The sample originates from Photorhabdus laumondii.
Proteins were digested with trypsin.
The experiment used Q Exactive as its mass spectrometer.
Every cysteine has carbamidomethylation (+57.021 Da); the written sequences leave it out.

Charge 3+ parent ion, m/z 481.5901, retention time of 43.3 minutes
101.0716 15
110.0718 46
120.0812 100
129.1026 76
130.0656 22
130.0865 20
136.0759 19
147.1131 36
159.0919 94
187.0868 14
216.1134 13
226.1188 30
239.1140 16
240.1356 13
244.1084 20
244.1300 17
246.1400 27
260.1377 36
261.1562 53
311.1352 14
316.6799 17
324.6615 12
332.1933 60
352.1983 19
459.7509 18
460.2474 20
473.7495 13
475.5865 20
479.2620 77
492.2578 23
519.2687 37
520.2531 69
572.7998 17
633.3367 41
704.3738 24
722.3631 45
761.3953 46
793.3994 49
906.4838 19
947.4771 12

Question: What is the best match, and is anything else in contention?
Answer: QGITHLAGWFANK [0.99]

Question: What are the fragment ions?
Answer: 101.0716 = a(1)+, 110.0718 = imm(H), 120.0812 = imm(F), 129.1026 = y(1)-H2O+, 130.0865 = y(1)-NH3+, 147.1131 = y(1)+, 159.0919 = imm(W), 216.1134 = int(GW-CO), 239.1140 = int(TH), 240.1356 = y(4)++, 244.1084 = int(GW), 244.1300 = y(2)-NH3+, 260.1377 = b(5)-H2O++, 261.1562 = y(2)+, 316.6799 = b(6)-H2O++, 324.6615 = y(5)-NH3++, 332.1933 = y(3)+, 352.1983 = b(7)-H2O++, 473.7495 = b(9)-H2O++, 475.5865 = precursor-H2O+++, 479.2620 = y(4)+, 519.2687 = b(5)-H2O+, 520.2531 = b(5)-NH3+, 572.7998 = y(10)++, 633.3367 = b(6)-NH3+, 704.3738 = b(7)-NH3+, 722.3631 = y(6)+, 761.3953 = b(8)-NH3+, 793.3994 = y(7)+, 906.4838 = y(8)+, 947.4771 = b(9)-NH3+

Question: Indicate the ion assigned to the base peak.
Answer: Identity of m/z 120.0812: imm(F) - the immonium ion of phenylalanine.

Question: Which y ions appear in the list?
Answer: y1, y2, y3, y4, y6, y7, y8 and y10.

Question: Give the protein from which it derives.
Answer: Phosphatidylserine decarboxylase proenzyme (psd, Q7MYS6), residues 16 to 28.